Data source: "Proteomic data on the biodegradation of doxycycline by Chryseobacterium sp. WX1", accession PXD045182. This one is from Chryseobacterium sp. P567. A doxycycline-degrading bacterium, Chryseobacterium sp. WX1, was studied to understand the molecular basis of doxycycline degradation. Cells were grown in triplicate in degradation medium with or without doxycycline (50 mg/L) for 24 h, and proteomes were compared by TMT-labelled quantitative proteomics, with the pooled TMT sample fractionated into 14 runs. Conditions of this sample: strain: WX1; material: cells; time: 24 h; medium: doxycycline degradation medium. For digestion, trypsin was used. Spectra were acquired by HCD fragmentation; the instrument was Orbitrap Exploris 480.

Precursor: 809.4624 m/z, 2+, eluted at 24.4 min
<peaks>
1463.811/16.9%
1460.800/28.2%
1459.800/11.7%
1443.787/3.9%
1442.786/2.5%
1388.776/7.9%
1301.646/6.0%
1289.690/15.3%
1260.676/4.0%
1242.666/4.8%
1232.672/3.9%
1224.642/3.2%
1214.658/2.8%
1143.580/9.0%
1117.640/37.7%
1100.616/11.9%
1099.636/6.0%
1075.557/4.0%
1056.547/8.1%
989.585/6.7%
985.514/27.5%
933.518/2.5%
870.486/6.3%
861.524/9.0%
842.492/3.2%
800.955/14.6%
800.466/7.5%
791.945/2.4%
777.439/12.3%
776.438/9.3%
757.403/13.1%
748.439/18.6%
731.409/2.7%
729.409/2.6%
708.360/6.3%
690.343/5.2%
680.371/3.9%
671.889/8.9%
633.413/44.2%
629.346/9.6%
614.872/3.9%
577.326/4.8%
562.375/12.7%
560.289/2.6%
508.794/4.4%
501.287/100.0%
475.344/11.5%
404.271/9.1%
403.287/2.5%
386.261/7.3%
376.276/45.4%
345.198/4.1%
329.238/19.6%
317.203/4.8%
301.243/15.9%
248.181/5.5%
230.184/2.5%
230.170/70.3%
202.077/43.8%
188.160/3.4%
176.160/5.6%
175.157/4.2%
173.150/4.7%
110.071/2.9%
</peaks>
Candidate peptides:
1) [TMT6plex]-VGDQQIDASVK[TMT6plex]: 0.99
Modified residues: a TMT 6/10/11-plex tag on the N-terminus and a TMT 6/10/11-plex tag on K11; Chemical formula: C64[13C]8H122N16[15N]2O23; Precursor mass error: -2.3 ppm; Explained intensity: 69%; Backbone bonds with an ion: 10 of 10; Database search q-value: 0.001; Source protein: ATP synthase subunit delta (atpH, A0AAJ1R441); Residues: 156-166; Residues the ladder does not order: none
Peak assignments:
- tag ion, 230.170
- a1, 301.243
- b1, 329.238
- y1, 376.276
- b2, 386.261
- y2, 475.344
- b3, 501.287
- y3, 562.375
- b4, 629.346
- y4, 633.413
- a5, 729.409
- y5-NH3, 731.409
- y5, 748.439
- b5, 757.403
- precursor-H2O^2+, 800.466
- precursor-NH3^2+, 800.955
- a6, 842.492
- y6, 861.524
- b6, 870.486
- b7, 985.514
- y7, 989.585
- b8, 1056.547
- y8-H2O, 1099.636
- y8-NH3, 1100.616
- y8, 1117.640
- b9, 1143.580
- y9-H2O, 1214.658
- b10-H2O, 1224.642
- y9, 1232.672
- y10, 1289.690